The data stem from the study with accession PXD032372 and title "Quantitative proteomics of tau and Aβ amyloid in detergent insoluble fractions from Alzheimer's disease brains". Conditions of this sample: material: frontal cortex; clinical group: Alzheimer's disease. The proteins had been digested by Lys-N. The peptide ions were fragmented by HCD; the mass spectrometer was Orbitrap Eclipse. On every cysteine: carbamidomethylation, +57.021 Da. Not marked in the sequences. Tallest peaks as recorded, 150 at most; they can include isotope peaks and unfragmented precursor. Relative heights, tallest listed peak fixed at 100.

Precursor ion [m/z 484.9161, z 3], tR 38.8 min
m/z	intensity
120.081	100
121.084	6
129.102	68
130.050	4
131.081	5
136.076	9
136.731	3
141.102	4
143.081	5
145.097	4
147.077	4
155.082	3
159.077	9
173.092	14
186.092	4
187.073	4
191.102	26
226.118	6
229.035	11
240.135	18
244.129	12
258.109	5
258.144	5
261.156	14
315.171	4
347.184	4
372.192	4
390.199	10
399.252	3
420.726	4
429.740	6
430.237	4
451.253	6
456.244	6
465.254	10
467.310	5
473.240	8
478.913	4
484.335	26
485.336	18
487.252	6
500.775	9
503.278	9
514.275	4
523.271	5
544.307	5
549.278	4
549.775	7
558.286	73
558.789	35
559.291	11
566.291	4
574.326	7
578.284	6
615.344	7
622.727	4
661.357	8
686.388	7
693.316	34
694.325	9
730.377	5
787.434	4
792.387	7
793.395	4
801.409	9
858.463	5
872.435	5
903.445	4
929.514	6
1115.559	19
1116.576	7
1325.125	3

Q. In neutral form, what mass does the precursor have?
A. First m/z − 1.00728, then × 3: 1451.726 Da.

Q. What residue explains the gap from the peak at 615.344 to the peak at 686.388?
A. Delta = 71.044; match: alanine (A) (residue mass 71.037).

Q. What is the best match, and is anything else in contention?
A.
#1 KDATKAATAAADFTA: 0.99

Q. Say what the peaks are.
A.
120.08 imm F
121.08 imm F iso1
143.08 internal AA
159.08 internal DA-28
173.09 y2-18
187.07 internal DA
191.10 y2
226.12 b2-18
244.13 b2
258.11 internal AAD
315.17 b3
420.73 b9-18(2+)
429.74 b9(2+)
456.24 b10-18(2+)
465.25 b10(2+)
478.91 parent-18(3+)
500.78 b11(2+)
544.31 b5
549.28 b12-18(2+)
549.78 b12-17(2+)
558.29 b12(2+)
558.79 b12(2+) iso1
559.29 b12(2+) iso2
615.34 b6
686.39 b7
787.43 b8
858.46 b9
929.51 b10
1115.56 b12

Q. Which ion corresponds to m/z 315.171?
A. m/z 315.171 is b3: the first 3 residues (KDA), charge 1+.